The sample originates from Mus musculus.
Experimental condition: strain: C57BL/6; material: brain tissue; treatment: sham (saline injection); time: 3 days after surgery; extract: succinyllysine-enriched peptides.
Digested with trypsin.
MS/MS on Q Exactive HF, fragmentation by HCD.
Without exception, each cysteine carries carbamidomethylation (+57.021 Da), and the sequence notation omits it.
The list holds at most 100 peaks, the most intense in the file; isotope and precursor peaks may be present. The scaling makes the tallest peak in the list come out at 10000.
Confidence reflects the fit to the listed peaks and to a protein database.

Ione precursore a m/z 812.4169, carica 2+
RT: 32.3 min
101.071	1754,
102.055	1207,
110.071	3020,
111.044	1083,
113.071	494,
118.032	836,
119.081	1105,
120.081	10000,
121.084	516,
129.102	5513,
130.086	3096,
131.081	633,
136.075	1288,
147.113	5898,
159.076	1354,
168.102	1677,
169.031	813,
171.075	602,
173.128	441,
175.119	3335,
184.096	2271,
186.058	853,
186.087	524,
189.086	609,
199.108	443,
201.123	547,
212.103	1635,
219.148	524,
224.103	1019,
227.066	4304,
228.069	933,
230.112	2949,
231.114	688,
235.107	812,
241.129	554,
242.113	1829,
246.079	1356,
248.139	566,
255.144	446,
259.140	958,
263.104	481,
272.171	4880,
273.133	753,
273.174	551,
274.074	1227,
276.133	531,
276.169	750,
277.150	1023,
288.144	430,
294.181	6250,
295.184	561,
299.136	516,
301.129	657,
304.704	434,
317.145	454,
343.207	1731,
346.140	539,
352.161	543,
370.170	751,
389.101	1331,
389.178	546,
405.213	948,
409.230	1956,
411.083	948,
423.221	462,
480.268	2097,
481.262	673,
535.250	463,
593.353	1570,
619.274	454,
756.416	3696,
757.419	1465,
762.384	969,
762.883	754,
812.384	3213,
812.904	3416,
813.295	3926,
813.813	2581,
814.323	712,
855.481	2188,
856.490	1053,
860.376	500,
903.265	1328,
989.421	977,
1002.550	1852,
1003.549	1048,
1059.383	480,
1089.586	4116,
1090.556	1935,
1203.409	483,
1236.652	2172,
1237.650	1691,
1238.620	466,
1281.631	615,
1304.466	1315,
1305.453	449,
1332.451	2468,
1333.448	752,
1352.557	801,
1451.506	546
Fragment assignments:
101.071	imm. Q
110.071	imm. H
120.081	imm. F
121.084	imm. F iso1
131.081	a2
136.075	imm. Y
159.076	b2
175.119	y1
242.113	b3-H2O
255.144	y2-NH3
272.171	y2
273.174	y2 iso1
299.136	int STQ-H2O
317.145	int STQ
370.170	b4-H2O
409.230	y3
480.268	y4
535.250	b5
593.353	y5
756.416	y6
757.419	y6 iso1
855.481	y7
856.490	y7 iso1
1002.550	y8
1003.549	y8 iso1
1089.586	y9
1236.652	y10
1237.650	y10 iso1
Proposed peptides:
  ASTQFSFVYLAHPR: 99%
Calculated monoisotopic mass: 1622.8205 Da; Mass error: -0.8 ppm; Explained intensity: 38%; Bonds covered: 11 of 13; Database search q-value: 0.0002; Source protein: DmX-like protein 2 (Dmxl2, Q8BPN8); Species: Mus musculus; Neutral mass: 1622.819 Da; Stretches of unproven order: A1-S2, T3-Q4